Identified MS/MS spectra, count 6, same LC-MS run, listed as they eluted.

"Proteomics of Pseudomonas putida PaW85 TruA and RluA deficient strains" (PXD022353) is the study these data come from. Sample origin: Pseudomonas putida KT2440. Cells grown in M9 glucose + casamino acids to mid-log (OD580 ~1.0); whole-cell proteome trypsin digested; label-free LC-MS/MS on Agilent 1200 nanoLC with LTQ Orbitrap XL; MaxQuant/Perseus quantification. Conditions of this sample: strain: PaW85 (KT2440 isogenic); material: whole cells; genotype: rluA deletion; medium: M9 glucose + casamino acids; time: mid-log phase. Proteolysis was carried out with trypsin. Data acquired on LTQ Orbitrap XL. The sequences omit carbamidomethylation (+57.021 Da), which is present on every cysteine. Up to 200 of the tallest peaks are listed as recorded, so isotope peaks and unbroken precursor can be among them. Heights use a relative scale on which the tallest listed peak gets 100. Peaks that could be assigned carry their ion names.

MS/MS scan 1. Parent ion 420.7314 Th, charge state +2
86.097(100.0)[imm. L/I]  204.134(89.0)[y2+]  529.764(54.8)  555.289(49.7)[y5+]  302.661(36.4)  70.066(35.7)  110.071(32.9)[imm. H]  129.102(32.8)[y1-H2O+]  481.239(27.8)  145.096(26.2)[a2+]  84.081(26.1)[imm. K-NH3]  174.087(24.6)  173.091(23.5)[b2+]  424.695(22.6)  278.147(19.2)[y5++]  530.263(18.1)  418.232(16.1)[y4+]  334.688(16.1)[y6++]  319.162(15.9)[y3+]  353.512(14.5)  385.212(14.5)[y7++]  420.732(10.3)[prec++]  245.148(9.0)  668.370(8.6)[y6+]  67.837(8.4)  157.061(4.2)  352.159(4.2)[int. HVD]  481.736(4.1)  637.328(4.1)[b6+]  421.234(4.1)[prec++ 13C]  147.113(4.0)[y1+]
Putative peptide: ATIHVDGK (prob. 99%)
Theoretical neutral mass: 839.4501 Da
Precursor mass error: -2.2 ppm
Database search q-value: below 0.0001
Source protein: NADH-quinone oxidoreductase subunit G (nuoG, Q88FH2)

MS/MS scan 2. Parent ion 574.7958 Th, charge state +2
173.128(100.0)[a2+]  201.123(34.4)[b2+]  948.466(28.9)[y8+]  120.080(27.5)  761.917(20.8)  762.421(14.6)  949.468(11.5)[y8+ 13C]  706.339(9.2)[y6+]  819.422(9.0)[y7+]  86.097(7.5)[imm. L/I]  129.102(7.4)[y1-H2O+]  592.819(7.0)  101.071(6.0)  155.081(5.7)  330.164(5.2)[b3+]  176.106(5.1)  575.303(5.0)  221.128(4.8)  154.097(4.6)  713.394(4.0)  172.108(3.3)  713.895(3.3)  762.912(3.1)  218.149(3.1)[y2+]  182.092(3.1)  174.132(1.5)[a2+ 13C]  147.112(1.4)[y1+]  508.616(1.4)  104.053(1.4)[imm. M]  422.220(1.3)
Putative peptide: TVELMEEVAK (prob. 99%)
Theoretical neutral mass: 1147.5795 Da
Precursor mass error: -2.1 ppm
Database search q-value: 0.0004
Source protein: Isoleucine--tRNA ligase (ileS, Q88Q92)

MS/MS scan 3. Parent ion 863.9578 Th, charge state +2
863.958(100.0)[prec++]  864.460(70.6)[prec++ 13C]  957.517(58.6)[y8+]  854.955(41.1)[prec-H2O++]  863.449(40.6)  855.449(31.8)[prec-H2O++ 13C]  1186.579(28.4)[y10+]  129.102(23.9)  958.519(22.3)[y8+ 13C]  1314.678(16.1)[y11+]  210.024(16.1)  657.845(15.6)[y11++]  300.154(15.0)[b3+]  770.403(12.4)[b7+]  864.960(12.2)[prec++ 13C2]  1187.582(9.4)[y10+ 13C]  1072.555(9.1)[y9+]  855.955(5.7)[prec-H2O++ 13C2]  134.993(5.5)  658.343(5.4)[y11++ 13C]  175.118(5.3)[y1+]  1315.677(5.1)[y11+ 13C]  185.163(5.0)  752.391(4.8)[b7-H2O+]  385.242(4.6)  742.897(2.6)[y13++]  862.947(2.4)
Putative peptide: ELGIKNDPQLELAMR (prob. 99%)
Theoretical neutral mass: 1725.9084 Da
Precursor mass error: -4.2 ppm
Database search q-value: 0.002
Source protein: Citrate synthase (gltA, Q88FA4)

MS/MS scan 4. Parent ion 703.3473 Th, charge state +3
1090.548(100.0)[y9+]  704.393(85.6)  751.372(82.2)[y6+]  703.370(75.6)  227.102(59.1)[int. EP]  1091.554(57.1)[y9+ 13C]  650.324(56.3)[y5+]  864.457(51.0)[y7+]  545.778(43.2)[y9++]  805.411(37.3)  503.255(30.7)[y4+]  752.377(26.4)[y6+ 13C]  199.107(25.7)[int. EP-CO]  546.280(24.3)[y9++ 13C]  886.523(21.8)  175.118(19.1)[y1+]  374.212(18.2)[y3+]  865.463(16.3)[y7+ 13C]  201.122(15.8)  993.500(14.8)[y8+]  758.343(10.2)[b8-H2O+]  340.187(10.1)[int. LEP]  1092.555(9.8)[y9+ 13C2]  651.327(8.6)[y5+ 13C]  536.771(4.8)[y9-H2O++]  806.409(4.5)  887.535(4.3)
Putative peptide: TGCSVLGTLEPELTFEAQR (prob. 90%)
Theoretical neutral mass: 2107.0256 Da
Precursor mass error: -2.6 ppm
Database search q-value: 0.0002
Source protein: Citrate synthase (prpC, Q88KF5)

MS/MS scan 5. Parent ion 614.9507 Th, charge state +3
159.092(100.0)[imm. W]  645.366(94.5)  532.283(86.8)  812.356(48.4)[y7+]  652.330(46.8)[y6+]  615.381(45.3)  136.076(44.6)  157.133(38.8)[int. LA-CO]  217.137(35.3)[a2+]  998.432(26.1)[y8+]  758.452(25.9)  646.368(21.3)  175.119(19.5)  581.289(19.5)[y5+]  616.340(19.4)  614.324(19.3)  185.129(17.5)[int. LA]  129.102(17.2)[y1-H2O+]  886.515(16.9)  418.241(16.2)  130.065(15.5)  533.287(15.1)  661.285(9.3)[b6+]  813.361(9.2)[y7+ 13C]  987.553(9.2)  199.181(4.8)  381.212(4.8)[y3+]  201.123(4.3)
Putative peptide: MLEATDLAWCAAESFK (prob. 90%)
Theoretical neutral mass: 1841.8328 Da
Precursor mass error: -1.4 ppm
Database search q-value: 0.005
Source protein: Coenzyme A biosynthesis bifunctional protein CoaBC (dfp, Q88C96)

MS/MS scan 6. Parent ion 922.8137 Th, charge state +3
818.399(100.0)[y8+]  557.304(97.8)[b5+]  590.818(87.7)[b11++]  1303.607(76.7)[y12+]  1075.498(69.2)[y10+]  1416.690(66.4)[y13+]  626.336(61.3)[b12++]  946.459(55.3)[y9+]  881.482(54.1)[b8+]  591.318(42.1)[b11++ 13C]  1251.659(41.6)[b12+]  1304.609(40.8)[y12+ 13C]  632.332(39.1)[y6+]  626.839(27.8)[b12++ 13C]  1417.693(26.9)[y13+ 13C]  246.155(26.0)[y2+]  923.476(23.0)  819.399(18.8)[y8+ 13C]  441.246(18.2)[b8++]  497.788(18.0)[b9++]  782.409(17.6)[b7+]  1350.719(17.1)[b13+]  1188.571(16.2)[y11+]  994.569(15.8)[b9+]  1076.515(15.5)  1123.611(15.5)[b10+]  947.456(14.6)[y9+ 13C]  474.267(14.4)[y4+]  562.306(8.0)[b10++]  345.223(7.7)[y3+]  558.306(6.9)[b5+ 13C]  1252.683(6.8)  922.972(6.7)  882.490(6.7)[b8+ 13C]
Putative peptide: RSEALPQVLEGAVLDLEQGESAEVAR (prob. 99%)
Theoretical neutral mass: 2765.4196 Da
Precursor mass error: -0.1 ppm
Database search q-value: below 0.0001
Source protein: Response regulator (PP_5324, Q88C59)